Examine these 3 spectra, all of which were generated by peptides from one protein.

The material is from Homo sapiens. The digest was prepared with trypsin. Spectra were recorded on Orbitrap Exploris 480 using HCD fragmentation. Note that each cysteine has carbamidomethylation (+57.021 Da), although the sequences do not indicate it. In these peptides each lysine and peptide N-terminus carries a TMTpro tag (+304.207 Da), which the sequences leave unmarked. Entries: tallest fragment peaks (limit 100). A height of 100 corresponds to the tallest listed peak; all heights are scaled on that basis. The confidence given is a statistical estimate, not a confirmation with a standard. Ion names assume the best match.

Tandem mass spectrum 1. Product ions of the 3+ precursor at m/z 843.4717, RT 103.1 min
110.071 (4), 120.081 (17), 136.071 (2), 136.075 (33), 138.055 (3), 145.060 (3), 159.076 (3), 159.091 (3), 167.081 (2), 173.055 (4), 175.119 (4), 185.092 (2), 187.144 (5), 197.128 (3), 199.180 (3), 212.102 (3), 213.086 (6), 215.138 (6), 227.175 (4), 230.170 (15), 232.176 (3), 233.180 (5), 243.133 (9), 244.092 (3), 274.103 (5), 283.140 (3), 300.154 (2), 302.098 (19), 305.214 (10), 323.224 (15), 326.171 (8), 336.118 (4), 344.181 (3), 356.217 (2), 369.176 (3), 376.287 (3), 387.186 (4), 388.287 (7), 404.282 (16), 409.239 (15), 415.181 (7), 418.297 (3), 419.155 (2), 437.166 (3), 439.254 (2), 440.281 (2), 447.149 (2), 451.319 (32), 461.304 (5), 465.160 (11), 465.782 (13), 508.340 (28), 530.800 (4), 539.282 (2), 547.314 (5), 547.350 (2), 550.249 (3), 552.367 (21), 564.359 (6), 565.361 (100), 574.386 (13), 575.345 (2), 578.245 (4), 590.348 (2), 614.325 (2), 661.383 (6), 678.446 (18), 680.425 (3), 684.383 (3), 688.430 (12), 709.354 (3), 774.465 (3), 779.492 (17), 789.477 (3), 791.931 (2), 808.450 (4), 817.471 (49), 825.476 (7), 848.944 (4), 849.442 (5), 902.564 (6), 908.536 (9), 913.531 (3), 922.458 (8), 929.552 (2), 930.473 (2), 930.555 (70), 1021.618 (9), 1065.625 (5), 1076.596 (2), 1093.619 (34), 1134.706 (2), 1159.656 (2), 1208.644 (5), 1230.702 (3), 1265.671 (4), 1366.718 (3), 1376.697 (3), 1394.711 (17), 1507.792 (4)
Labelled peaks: y3 (565.36); b6 (930.56); b5 (817.47); b7 (1093.62); Imm-Y (136.08); y1 (451.32); y2 (508.34); N[Deamidated]GQ[Deamidated] internal (302.10); y4 (678.45); y5 (779.49); b10 (1394.71); b1 (404.28); b3 (574.39); b4 (688.43); YN[Deamidated]GQ[Deamidated] internal (465.16); tag ion (305.21); y7 (1021.62); y6 (908.54); EL internal (243.13); LET-H2O internal (326.17); N[Deamidated]GQ[Deamidated]I internal (415.18); a6 (902.56); TI internal (215.14); b2 (461.30); b8 (1208.64); a7 (1065.63); TI-CO internal (187.14); b9 (1265.67); N[Deamidated]G internal (173.06); IL internal (227.18); b11 (1507.79); YN[Deamidated]G internal (336.12); IL-CO internal (199.18); LET internal (344.18); a10 (1366.72); a1 (376.29); b10-H2O (1376.70); TI-H2O internal (197.13); a5 (789.48); b6-NH3 (913.53); NE internal (244.09); N[Deamidated]G-CO internal (145.06); GQ[Deamidated]I internal (300.15); Q[Deamidated]IL internal (356.22); b7-NH3 (1076.60); y3-H2O (547.35); y8 (1134.71)
Top hit: VGLNELYN[Deamidated]GQ[Deamidated]ILETIGGK, probability 0.99

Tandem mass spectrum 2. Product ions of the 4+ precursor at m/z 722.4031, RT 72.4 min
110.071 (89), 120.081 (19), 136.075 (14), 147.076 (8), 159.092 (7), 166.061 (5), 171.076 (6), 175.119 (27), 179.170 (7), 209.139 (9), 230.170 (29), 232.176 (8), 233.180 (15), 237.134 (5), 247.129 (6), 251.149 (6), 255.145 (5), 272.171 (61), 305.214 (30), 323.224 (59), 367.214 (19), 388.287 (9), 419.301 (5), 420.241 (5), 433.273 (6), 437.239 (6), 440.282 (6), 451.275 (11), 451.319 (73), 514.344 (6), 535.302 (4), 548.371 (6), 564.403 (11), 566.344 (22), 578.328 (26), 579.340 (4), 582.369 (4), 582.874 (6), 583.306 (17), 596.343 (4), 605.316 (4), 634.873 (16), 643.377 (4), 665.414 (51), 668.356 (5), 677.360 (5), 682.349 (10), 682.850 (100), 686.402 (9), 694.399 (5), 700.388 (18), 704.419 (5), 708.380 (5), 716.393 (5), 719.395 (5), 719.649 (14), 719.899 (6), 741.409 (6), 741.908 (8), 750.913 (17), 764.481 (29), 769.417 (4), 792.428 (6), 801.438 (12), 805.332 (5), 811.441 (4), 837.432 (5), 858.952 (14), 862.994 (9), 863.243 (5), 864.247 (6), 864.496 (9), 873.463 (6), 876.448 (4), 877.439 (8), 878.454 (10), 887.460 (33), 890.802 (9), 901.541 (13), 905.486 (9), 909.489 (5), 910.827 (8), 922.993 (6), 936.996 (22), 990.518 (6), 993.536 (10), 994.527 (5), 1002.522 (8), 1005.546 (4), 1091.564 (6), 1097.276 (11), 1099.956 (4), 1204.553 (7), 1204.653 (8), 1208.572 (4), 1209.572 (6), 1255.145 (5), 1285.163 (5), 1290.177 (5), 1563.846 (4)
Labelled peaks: Imm-H (110.07); y1 (451.32); y3 (665.41); b11(2+) (887.46); tag ion (305.21); y4 (764.48); b5(2+) (578.33); b12(2+) (937.00); y2 (566.34); b7(2+) (700.39); b8(2+) (750.91); b6(2+) (634.87); b10(2+) (858.95); y5 (901.54); b9(2+) (801.44); y5(2+) (451.28); b11-H2O(2+) (878.45); b13(2+) (993.54); b8-H2O(2+) (741.91); b9-H2O(2+) (792.43); b15(3+) (741.41); b14(3+) (708.38); y9(2+) (643.38)
Top hit: SKESDIMTTN[Deamidated]GVIHVVDK, probability 0.98

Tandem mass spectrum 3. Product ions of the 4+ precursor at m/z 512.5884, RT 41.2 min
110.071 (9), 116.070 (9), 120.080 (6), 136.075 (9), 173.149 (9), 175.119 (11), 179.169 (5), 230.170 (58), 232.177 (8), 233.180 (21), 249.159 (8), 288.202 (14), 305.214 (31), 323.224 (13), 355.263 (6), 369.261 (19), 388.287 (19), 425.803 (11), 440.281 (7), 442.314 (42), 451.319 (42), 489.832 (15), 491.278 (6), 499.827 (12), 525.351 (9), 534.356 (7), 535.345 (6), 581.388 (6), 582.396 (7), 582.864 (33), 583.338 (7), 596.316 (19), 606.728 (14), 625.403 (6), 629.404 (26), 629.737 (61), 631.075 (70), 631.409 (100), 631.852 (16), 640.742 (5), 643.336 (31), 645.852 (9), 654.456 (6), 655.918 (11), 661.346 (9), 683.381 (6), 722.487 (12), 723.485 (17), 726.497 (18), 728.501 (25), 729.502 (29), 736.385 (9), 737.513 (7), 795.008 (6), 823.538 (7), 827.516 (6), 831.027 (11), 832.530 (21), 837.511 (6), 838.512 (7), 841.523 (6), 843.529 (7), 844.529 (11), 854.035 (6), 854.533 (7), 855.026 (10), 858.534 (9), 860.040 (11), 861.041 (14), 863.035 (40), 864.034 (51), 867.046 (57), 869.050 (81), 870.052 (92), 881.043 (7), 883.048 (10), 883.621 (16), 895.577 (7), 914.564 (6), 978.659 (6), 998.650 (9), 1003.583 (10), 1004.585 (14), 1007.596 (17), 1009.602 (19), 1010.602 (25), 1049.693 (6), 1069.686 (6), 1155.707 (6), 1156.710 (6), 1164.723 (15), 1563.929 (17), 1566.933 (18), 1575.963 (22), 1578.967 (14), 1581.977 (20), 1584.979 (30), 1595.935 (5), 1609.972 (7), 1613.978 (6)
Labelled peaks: y1 (451.32); y2(2+) (442.31); b5(2+) (582.86); tag ion (305.21); b1(2+) (369.26); y2 (883.62); b5 (1164.72); b3(2+) (489.83); y3(2+) (499.83); b2(2+) (425.80); y6(2+) (655.92); y3 (998.65); b4(2+) (525.35); b1 (737.51); y4 (1069.69); b3 (978.66); b4 (1049.69); y4(2+) (535.35)
Top hit: KLQAN[Deamidated]KK, probability 0.99

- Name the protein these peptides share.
  Periostin (POSTN, Q15063).

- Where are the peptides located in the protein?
  VGLNELYNGQILETIGGK (438-455), SKESDIMTTNGVIHVVDK (609-626), KLQANKK (816-822).

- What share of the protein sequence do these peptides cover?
  5% (43 of 836 residues).